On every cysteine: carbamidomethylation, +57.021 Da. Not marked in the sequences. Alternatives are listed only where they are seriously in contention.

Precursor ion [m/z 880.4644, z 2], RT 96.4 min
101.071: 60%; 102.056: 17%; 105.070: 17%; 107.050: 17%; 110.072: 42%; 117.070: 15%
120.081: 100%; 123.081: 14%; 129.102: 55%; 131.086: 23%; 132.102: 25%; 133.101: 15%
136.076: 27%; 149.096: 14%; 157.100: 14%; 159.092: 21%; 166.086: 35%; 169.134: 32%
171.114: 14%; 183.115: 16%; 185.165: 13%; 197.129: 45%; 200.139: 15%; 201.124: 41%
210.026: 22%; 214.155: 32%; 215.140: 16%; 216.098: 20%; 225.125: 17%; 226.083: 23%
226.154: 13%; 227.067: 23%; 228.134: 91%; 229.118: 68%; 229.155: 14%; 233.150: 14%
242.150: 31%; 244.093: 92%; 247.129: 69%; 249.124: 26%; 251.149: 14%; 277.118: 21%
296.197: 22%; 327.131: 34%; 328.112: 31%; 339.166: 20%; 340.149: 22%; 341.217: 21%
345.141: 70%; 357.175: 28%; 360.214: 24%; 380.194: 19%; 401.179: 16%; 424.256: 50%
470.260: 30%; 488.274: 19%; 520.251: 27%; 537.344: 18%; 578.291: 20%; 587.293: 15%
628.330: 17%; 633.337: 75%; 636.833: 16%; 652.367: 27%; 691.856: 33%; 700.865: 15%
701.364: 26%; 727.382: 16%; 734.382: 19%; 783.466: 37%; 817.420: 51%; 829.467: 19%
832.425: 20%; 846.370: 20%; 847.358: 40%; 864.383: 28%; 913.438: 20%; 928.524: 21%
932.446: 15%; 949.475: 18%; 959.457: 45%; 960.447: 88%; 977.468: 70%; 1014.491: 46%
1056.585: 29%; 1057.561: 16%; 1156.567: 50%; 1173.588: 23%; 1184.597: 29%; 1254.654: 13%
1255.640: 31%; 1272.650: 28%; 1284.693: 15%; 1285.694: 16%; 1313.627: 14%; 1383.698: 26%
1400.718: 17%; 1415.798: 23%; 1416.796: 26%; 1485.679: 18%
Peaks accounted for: y1 at 132.102, y2 at 247.129, y3 at 360.214, y4 at 488.274, y7 at 783.466, y13 at 1415.798, b2 at 244.093, b3 at 345.141, b8 at 864.383, b9 at 977.468, b11 at 1173.588, b11 2+ at 587.293, b12 at 1272.650, b12 2+ at 636.833, b13 at 1400.718, b13 2+ at 700.865, y2-H2O at 229.118, y4-H2O at 470.260, b2-H2O at 226.083, b2-NH3 at 227.067, b3-H2O at 327.131, b3-NH3 at 328.112, b8-H2O at 846.370, b8-NH3 at 847.358, b9-H2O at 959.457, b9-NH3 at 960.447, b11-NH3 at 1156.567, b11-H2O 2+ at 578.291, b12-H2O at 1254.654, b12-NH3 at 1255.640, b12-NH3 2+ at 628.330, b13-NH3 at 1383.698, b13-H2O 2+ at 691.856, a1 at 101.071, a2 at 216.098, a9 at 949.475, internal PV-CO at 169.134, internal PV at 197.129, internal VQ-CO at 200.139, internal QI-CO at 214.155, internal VQ at 228.134, internal QI at 242.150, internal HI at 251.149, internal PVV at 296.197, internal VQI at 341.217, internal QID at 357.175, internal EHI at 380.194, internal PVVQ at 424.256, internal PGVEH at 520.251, internal PGVEHI at 633.337, internal PVVQID at 652.367, E immonium at 102.056, H immonium at 110.072, b13 2+ 13C at 701.364, y13 13C at 1416.796
Ranked matches:
#1 QDTPGVEHIPVVQIDL [confident, 99%]
Calculated mass: 1758.9152 Da
Error: -0.5 ppm
Cleavages seen: 9 of 15
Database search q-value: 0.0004
Protein match: AP-3 complex subunit delta-1 (AP3D1, O14617)
Location: 694-709
Species: Homo sapiens
Neutral mass: 1758.914 Da
Order not fixed by the main ion series: Q1-D2, P4-H8, P10-V11

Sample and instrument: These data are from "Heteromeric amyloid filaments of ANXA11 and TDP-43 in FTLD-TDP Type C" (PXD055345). Species sampled: Homo sapiens. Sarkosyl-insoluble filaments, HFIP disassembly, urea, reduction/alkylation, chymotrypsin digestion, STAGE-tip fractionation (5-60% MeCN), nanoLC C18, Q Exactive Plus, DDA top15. The sample: material: prefrontal cortex, sarkosyl-insoluble filament extract; clinical group: FTLD-TDP type C; extract: sarkosyl-insoluble, chymotrypsin digest; fraction: 3. The peptides result from digestion with chymotrypsin. These are HCD spectra acquired on Q Exactive Plus.